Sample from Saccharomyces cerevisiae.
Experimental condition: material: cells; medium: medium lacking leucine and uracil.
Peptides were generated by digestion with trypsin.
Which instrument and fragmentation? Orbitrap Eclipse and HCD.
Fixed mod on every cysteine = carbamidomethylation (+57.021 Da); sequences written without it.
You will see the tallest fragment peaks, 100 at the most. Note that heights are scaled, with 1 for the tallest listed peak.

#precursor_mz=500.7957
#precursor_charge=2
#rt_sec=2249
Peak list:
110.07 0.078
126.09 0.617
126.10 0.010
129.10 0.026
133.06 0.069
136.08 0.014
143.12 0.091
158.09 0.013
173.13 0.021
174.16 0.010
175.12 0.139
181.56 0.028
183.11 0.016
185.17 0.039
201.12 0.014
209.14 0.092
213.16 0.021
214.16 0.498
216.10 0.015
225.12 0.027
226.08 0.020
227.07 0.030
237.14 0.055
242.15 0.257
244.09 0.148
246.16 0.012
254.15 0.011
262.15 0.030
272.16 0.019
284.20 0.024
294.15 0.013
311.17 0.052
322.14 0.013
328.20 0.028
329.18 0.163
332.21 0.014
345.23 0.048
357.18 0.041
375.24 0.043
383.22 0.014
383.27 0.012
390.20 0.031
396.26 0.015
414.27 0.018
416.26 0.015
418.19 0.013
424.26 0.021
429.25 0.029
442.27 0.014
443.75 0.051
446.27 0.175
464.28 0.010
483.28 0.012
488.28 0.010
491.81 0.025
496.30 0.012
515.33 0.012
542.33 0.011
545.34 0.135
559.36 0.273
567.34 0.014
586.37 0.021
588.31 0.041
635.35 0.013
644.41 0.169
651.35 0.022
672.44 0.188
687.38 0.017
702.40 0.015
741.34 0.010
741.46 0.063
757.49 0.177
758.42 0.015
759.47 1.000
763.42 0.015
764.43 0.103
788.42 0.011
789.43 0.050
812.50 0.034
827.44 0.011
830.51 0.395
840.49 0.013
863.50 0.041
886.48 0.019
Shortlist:
1) DQLVK[Acetyl]LSR - 99%
Modifications: acetylation on K5 | Chemical formula: C43H77N13O14 | Calculated monoisotopic mass: 999.5713 Da | Bonds covered: 6 of 7 | From protein: RNA-binding protein RMD9, mitochondrial (RMD9, P53140) | Location: 167-174 | Neutral mass: 999.577 Da | Order not shown by the fragments: D1-Q2
Annotation:
y1 175.12
y2 262.15
y3 375.24
y4 545.34
y5 644.41
y6 757.49
b2 244.09
b3 357.18
y1-NH3 158.09
b2-H2O 226.08
b2-NH3 227.07
a2 216.10
a3 329.18
Imm-K(ac)-NH3 126.09
Imm-K(ac) 143.12